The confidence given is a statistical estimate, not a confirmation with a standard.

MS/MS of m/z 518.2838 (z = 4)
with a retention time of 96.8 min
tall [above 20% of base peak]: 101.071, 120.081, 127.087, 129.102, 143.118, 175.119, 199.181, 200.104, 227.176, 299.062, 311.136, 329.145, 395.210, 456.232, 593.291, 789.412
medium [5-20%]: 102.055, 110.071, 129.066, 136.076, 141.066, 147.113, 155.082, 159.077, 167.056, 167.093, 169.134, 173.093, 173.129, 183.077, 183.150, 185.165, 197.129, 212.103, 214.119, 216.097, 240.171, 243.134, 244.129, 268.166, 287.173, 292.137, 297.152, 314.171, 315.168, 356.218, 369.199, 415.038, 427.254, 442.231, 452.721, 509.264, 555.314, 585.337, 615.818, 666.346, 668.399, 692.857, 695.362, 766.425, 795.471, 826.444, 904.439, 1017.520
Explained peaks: immonium Q = 101.071; immonium E = 102.055; immonium H = 110.071; internal-TG-H2O = 141.066; internal-AT-H2O = 155.082; internal-TG = 159.077; internal-PV-CO = 169.134; internal-AT = 173.093; y1 = 175.119; internal-PV = 197.129; a2 = 199.181; internal-AQ = 200.104; internal-GGV = 214.119; internal-TGG = 216.097; b2 = 227.176; internal-LE = 243.134; y4^2 = 297.152; internal-EAQ-H2O = 311.136; internal-LEA = 314.171; internal-TGGV = 315.168; internal-EAQ = 329.145; b3 = 356.218; y2 = 369.199; y6^2 = 395.210; b4 = 427.254; internal-LEAQ = 442.231; y7^2 = 452.721; y3 = 456.232; y8^2 = 509.264; b5 = 555.314; y4 = 593.291; y11^2 = 615.818; y12^2 = 666.346; b6 = 668.399; y13-H2O^2 = 692.857; y6 = 789.412; y7 = 904.439; y8 = 1017.520
Leading candidate: LLEAQIATGGVIDPVHSH(+57.02)R, good
PTMs: carbamidomethylation on H18
Monoisotopic mass: 2069.1018 Da
Share of listed intensity explained: 66%
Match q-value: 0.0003
Precursor neutral mass: 2069.106 Da
Order taken from the database: G9-V11, P14-V15

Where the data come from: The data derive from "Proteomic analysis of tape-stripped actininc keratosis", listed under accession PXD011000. The sample was obtained from Homo sapiens. Sample details: material: skin stratum corneum (tape strip); clinical group: actinic keratosis lesion. The protease used was trypsin. For these measurements the instrument was Q Exactive and fragmentation was done by HCD.